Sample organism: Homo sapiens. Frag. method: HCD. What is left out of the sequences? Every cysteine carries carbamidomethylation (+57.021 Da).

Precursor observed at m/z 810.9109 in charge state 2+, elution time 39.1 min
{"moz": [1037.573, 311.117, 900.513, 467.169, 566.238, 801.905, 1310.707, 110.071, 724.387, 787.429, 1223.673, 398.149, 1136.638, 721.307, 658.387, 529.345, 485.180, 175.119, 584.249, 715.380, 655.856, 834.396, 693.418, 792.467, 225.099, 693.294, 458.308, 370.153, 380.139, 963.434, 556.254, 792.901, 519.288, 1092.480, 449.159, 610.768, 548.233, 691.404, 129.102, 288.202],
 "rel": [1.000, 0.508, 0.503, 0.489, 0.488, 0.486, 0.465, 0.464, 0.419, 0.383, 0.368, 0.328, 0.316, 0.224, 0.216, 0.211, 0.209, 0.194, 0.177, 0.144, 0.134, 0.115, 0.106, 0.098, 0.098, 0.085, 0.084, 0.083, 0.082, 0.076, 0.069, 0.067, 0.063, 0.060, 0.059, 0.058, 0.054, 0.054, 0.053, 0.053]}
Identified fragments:
| m/z | ion |
|---|---|
| 175.119 | y1 +R |
| 288.202 | y2 +L |
| 458.308 | y4 +GI |
| 529.345 | y5 +A |
| 658.387 | y6 +E |
| 787.429 | y7 +E |
| 900.513 | y8 +L |
| 1037.573 | y9 +H |
| 519.288 | y9 2+ |
| 1136.638 | y10 +V |
| 1223.673 | y11 +S |
| 1310.707 | y12 +S |
| 655.856 | y12 2+ |
| 724.387 | y13 2+ +H |
| 311.117 | b2 +[+42.0106]-MH |
| 398.149 | b3 +S |
| 485.180 | b4 +S |
| 584.249 | b5 +V |
| 721.307 | b6 +H |
| 834.396 | b7 +L |
| 963.434 | b8 +E |
| 1092.480 | b9 +E |
| 610.768 | b11 2+ +AG |
| 715.380 | y13-H2O 2+ |
| 380.139 | b3-H2O |
| 467.169 | b4-H2O |
| 566.238 | b5-H2O |
| 370.153 | a3 |
| 556.254 | a5 |
| 801.905 | parent-H2O 2+ |
| 225.099 | HS internal |
| 110.071 | immonium H |
Best hit: [+42.0106]-MHSSVHLEEAGILR [confident]
PTMs: acetylation on the N-terminus; Calculated mass: 1619.8090 Da; Observed mass: 1619.807 Da; Stretches of unproven order: none